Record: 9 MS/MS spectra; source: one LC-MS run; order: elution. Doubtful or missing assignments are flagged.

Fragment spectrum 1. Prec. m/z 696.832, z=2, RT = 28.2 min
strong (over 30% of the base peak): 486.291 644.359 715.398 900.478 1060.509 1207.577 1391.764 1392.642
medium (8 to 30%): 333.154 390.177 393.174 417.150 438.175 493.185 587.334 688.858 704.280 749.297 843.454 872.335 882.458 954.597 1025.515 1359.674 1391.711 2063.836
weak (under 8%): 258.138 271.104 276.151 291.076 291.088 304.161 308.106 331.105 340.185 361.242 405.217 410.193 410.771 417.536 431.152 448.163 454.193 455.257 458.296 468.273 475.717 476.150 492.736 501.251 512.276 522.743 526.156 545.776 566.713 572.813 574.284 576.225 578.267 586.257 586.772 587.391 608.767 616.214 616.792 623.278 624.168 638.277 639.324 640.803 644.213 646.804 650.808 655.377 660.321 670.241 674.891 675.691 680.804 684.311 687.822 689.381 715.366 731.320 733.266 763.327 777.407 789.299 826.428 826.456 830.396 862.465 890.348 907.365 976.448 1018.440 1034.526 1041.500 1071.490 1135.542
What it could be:
  GQFC[Carbamidomethyl]GQAGTPLEK (confidence 99%)
Order taken from the database: G1-Q2, P10-L11, E12-K13
Fragment assignments: 276.15 -> y2, 308.11 -> internal FC[Carbamidomethyl], 333.15 -> b3, 340.19 -> internal PLE, 468.27 -> y4-H2O, 486.29 -> y4, 493.19 -> b4, 587.33 -> y5, 644.36 -> y6, 687.82 -> prec-H2O²⁺, 715.40 -> y7, 749.30 -> b7, 789.30 -> b8-NH3, 826.43 -> y8-NH3, 843.45 -> y8, 882.46 -> y9-H2O, 890.35 -> b9-NH3, 900.48 -> y9, 907.37 -> b9, 1060.51 -> y10, 1207.58 -> y11

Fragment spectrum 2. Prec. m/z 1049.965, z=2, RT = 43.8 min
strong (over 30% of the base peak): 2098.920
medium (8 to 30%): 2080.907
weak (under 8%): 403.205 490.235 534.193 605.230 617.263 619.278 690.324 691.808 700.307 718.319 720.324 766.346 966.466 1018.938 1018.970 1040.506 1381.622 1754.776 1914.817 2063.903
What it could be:
  AIC[Carbamidomethyl]TGGGTPM[Oxidation]GNSLFESNNR (confidence 90%)
Order taken from the database: A1-I2, T4-G7, P9-N12, S13-L14, N18-R20
Fragment assignments: 403.21 -> y3, 490.24 -> y4, 617.26 -> b7, 619.28 -> y5, 690.32 -> a8, 700.31 -> b8-H2O, 718.32 -> b8, 766.35 -> y6, 966.47 -> y8, 1381.62 -> y12, 1754.78 -> y17, 1914.82 -> y18, 2098.92 -> prec

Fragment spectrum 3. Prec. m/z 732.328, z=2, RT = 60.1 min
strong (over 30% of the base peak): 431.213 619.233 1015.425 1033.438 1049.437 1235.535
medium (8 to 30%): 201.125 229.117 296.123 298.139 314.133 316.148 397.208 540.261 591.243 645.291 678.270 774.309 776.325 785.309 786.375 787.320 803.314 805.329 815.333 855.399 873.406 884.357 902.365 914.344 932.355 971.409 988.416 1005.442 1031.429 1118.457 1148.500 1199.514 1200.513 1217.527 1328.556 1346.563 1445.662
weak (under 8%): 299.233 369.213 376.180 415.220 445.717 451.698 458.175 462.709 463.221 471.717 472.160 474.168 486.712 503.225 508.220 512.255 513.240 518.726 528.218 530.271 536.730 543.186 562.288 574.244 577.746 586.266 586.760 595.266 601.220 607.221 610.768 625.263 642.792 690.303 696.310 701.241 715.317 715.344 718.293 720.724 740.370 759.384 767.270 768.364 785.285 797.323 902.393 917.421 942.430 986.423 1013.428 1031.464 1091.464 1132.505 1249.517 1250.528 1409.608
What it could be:
  DLSVFSHSC[Carbamidomethyl]PSEV (confidence 99%)
Order taken from the database: D1-L2, P10-S11
Fragment assignments: 201.13 -> a2, 229.12 -> b2, 296.12 -> internal PSE-H2O, 298.14 -> b3-H2O, 314.13 -> internal PSE, 316.15 -> b3, 397.21 -> b4-H2O, 415.22 -> b4, 431.21 -> y4, 472.16 -> internal SHSC[Carbamidomethyl], 474.17 -> internal C[Carbamidomethyl]PSE, 508.22 -> b9-H2O²⁺, 562.29 -> b5, 591.24 -> y5, 678.27 -> y6, 768.36 -> b7-H2O, 786.38 -> b7, 797.32 -> y7-H2O, 815.33 -> y7, 855.40 -> b8-H2O, 873.41 -> b8, 884.36 -> y8-H2O, 902.37 -> y8, 1005.44 -> a9, 1015.43 -> b9-H2O, 1031.43 -> y9-H2O, 1033.44 -> b9, 1049.44 -> y9, 1148.50 -> y10, 1199.51 -> b11-H2O, 1200.51 -> b11-H2O 13C, 1217.53 -> b11, 1235.54 -> y11, 1328.56 -> b12-H2O, 1346.56 -> b12

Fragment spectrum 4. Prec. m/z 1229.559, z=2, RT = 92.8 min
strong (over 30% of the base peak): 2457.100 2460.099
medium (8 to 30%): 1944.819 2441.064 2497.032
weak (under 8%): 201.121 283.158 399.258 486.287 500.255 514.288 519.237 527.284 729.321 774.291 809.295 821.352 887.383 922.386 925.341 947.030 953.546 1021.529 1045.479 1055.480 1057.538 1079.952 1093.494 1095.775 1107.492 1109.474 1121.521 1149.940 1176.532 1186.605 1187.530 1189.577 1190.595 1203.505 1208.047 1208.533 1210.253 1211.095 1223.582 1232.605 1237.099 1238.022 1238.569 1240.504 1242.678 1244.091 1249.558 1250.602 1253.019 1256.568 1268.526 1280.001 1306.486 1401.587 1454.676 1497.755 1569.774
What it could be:
  SIVVDPANNFMYWTDWGDEAK (confidence 90%)
Order taken from the database: S1-I2, P6-F10, M11-Y12, W13-W16, G17-K21
Fragment assignments: 201.12 -> b2, 399.26 -> b4, 514.29 -> b5, 519.24 -> y5, 1057.54 -> b10, 1079.95 -> y18²⁺, 1107.49 -> y9, 1401.59 -> y11, 1944.82 -> y16

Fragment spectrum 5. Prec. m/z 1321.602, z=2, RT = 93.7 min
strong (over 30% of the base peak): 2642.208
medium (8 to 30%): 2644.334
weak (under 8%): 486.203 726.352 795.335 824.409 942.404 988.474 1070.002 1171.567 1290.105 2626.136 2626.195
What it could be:
  EGM[Oxidation]LGYQFDAPFVFAEVNSDVYK (confidence 90%)
Order taken from the database: E1-G5, D9-V13, F14-E16, V17-K23
Fragment assignments: 486.20 -> b5-H2O, 795.34 -> b7, 824.41 -> y7, 942.40 -> b8, 988.47 -> y17²⁺, 1070.00 -> y18²⁺, 1171.57 -> y10, 2642.21 -> prec

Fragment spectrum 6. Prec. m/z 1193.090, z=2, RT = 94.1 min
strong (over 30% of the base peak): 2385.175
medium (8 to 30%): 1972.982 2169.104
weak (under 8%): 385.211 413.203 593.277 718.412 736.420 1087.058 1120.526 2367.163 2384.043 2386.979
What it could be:
  SEPVPLISVEDVNQWVEDTTK (confidence 90%)
Order taken from the database: S1-E2, P3-V4, P5-I7, S8-V12, N13-V16, E17-K21
Fragment assignments: 413.20 -> b4, 593.28 -> y5, 718.41 -> b7-H2O, 736.42 -> b7, 1120.53 -> y9, 1972.98 -> y17, 2169.10 -> y19, 2385.18 -> prec

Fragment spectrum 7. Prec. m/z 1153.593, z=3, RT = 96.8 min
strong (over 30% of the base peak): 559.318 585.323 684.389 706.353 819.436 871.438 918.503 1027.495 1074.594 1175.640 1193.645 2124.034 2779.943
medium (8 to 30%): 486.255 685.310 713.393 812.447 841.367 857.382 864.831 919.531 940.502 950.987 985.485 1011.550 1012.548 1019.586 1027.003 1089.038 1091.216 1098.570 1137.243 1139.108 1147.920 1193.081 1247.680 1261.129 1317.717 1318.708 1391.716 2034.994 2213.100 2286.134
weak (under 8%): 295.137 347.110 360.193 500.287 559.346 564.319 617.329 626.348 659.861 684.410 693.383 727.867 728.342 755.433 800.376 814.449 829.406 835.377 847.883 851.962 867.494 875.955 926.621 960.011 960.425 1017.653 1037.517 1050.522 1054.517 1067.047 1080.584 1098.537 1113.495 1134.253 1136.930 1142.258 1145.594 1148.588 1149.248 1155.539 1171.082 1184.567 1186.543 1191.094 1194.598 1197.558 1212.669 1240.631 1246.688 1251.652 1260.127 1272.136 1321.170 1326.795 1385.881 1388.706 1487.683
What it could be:
  VAVSEVVQQASLDVDEAGATTAAATGVVLM[Oxidation]PLSSR (confidence 99%)
Order taken from the database: V1-E5, L12-D13, V14-A22, G26-V27, P31-R35
Fragment assignments: 360.19 -> internal VLM[Oxidation], 486.26 -> b5, 500.29 -> y9-H2O²⁺, 559.32 -> y5, 585.32 -> b6, 684.39 -> b7, 706.35 -> y6, 755.43 -> y7-CH4SO, 812.45 -> b8, 819.44 -> y7, 918.50 -> y8, 940.50 -> b9, 950.99 -> y20-H2O²⁺, 1011.55 -> b10, 1067.05 -> y22²⁺, 1074.59 -> y10, 1098.57 -> b11, 1147.92 -> prec-NH3³⁺, 1175.64 -> y11, 1193.65 -> b12-H2O, 1246.69 -> y12, 1260.13 -> y26²⁺, 1317.72 -> y13, 2124.03 -> b22-H2O, 2213.10 -> b23

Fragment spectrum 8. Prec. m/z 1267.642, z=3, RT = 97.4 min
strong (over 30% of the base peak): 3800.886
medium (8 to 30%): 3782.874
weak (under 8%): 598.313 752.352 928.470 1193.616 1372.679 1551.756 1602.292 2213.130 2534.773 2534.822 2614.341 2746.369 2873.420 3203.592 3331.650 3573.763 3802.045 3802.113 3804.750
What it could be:
  DLQIQTTQQMQTTAAQITALLQQVQDKEDEIDR (confidence 60%)
Fragment assignments: 598.31 -> b5, 928.47 -> b8, 1551.76 -> y27²⁺, 1602.29 -> y28²⁺, 2213.13 -> y19, 2614.34 -> y23, 2873.42 -> y25, 3203.59 -> y28, 3331.65 -> y29, 3800.89 -> prec

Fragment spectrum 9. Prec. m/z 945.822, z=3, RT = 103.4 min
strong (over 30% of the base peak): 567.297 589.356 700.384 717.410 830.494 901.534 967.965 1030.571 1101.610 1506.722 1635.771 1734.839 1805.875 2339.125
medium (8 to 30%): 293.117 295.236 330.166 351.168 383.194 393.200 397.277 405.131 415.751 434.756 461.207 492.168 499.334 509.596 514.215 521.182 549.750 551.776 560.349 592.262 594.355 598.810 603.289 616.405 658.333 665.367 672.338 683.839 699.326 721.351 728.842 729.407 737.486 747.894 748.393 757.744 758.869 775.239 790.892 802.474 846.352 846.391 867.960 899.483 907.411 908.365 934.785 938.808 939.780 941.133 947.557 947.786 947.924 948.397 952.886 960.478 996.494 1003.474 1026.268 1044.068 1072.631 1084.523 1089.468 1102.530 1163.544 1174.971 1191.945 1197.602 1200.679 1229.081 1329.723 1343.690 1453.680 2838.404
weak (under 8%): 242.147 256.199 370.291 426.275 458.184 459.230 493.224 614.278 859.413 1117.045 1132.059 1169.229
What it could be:
  LGLITDSQADSLEYEVAEALQDLITK (confidence 99%)
Order taken from the database: L1-I4, T5-S7, Q8-A9, D10-S11, L12-Y14, D22-K26
Fragment assignments: 242.15 -> internal LQ, 256.20 -> a3, 330.17 -> internal ITD, 397.28 -> b4, 415.75 -> y7²⁺, 493.22 -> internal SLEY, 589.36 -> y5, 665.37 -> y12²⁺, 700.38 -> b7, 717.41 -> y6, 830.49 -> y7, 867.96 -> y15²⁺, 899.48 -> b9, 901.53 -> y8, 960.48 -> y17-NH3²⁺, 996.49 -> b10-H2O, 1030.57 -> y9, 1084.52 -> b11-NH3, 1101.61 -> y10, 1197.60 -> b12-NH3, 1200.68 -> y11, 1329.72 -> y12, 1506.72 -> b14, 1635.77 -> b15, 1734.84 -> b16, 1805.88 -> b17

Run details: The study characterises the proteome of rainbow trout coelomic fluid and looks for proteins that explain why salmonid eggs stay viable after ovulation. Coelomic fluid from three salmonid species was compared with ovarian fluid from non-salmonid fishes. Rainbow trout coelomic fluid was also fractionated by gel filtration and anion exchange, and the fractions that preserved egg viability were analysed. Digestion protease: trypsin. Mass spectrometer used: timsTOF Pro.